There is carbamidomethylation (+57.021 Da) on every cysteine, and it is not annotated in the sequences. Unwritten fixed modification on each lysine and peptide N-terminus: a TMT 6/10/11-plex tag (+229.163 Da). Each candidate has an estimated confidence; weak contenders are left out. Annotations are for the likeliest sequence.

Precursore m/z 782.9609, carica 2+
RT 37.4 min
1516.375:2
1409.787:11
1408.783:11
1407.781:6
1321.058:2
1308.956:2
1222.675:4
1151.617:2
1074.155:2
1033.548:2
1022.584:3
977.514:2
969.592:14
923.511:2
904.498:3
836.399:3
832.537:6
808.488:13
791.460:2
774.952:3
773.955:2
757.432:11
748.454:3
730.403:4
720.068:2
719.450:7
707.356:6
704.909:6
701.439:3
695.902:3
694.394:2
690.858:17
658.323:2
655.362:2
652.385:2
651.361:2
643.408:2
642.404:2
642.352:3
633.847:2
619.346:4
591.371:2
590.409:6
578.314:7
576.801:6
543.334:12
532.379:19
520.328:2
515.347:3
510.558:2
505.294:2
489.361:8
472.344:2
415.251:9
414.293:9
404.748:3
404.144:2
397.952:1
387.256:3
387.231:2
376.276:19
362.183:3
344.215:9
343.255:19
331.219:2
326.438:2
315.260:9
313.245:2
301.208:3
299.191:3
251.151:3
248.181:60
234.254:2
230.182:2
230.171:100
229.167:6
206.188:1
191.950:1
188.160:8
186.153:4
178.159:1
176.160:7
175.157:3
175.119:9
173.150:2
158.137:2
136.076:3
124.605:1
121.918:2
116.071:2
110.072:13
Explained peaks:
175.119,y1
230.171,cleaved tag
315.260,a1
343.255,b1
404.748,y4++
414.293,b2
532.379,y2
543.334,b3
642.404,b4
643.408,y3-H2O
695.902,b8++
757.432,b5
773.955,p-H2O++
791.460,y4-NH3
808.488,y4
904.498,b6
923.511,y5
1022.584,y6
1033.548,b7
1151.617,y7
1222.675,y8
Candidates:
* IAEVDFEKR: secure
Elemental formula: C65[13C]8H119N15[15N]2O20
Mass error: +2.9 ppm
Intensity explained: 40%
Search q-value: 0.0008
From protein: DnaJ homolog subfamily C member 7 (Dnajc7, Q9QYI3)
Protein's organism: Mus musculus
Neutral mass: 1563.907 Da

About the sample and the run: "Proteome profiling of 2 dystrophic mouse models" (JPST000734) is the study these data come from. Biological source: Mus musculus. Experimental condition: strain: C57BL/6 background; material: tibialis anterior muscle; health: mixed: healthy and Duchenne muscular dystrophy models; time: 80 weeks of age; multiplexed genotypes: wild type, mdx, mdx52 (3 mice each); fraction: IEF fraction 66. Enzyme: trypsin. Run on Q Exactive, fragmented with HCD.